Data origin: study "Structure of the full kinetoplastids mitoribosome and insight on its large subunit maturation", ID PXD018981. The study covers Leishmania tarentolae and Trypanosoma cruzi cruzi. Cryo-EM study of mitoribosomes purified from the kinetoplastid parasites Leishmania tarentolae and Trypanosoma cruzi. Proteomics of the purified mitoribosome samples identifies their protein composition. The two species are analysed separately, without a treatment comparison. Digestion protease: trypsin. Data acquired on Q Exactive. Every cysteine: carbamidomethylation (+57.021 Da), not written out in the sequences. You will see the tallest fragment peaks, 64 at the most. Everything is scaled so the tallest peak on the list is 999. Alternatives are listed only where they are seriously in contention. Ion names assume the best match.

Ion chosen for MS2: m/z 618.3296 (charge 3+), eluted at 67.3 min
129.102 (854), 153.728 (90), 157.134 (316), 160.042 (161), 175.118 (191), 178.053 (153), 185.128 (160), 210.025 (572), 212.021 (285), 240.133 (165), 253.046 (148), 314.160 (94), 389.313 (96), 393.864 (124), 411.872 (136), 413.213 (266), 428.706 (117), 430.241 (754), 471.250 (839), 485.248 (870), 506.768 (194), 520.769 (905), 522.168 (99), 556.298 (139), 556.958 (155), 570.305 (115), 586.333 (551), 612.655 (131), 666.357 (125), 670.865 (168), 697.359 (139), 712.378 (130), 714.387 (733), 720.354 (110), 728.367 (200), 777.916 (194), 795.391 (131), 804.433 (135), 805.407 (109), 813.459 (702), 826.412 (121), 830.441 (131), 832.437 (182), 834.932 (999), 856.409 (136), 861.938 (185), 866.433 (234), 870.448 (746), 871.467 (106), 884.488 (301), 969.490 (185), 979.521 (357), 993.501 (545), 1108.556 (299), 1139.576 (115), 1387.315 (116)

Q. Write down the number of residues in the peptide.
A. 17 amino acid residues.

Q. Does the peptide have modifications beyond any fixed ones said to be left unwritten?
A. None to report.

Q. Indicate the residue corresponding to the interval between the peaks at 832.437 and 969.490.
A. The gap equals 137.053 and corresponds to histidine (H), which has a residue mass of 137.059.

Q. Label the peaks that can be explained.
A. 175.118 y1, 430.241 y4, 586.333 y6, 714.387 y7, 813.459 y8, 884.488 y9, 670.865 y12 2+, 728.367 y13 2+, 777.916 y14 2+, 834.932 y15 2+, 556.958 y15 3+, 870.448 y16 2+, 185.128 b2, 832.437 b7, 969.490 b8, 485.248 b8 2+, 520.769 b9 2+, 1139.576 b10, 570.305 b10 2+, 712.378 b13 2+, 413.213 y4-NH3, 697.359 y7-NH3, 826.412 y15-NH3 2+, 861.938 y16-NH3 2+, 157.134 a2, 804.433 a7, 612.655 precursor-NH3 3+

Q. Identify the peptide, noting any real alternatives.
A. LANVDRYHAVQGVPGTR (confident)